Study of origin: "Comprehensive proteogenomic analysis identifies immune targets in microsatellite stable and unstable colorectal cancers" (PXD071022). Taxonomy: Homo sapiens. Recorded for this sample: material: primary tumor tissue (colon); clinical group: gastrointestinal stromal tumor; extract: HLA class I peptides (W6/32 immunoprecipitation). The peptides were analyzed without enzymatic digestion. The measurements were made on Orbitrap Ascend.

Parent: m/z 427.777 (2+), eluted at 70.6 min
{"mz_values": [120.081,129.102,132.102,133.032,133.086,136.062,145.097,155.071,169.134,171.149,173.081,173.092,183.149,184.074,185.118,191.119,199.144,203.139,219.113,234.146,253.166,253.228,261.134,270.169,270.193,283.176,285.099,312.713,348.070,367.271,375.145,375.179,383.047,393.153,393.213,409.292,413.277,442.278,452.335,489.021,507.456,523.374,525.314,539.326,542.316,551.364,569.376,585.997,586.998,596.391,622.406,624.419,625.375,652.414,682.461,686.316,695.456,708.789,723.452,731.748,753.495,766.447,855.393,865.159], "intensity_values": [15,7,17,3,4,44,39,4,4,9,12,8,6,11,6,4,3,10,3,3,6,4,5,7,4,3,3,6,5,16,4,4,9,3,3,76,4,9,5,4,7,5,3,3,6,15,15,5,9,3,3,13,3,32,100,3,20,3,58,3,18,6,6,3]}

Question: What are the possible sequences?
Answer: {"TAIRPIAL": 0.99}

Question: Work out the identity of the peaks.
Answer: 132.102 is y1 | 145.097 is a2 | 173.092 is b2 | 203.139 is y2 | 270.169 is b5++ | 270.193 is int IR | 413.277 is y4 | 442.278 is b4 | 539.326 is b5 | 569.376 is y5 | 624.419 is a6 | 652.414 is b6 | 682.461 is y6 | 695.456 is a7 | 723.452 is b7 | 753.495 is y7

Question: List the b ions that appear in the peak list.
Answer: b2, b4, b5, b6 and b7.

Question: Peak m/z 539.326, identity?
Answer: That's b5 at m/z 539.326, in other words the first 5 residues (TAIRP), charge 1+.

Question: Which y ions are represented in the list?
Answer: y1, y2, y4, y5, y6 and y7.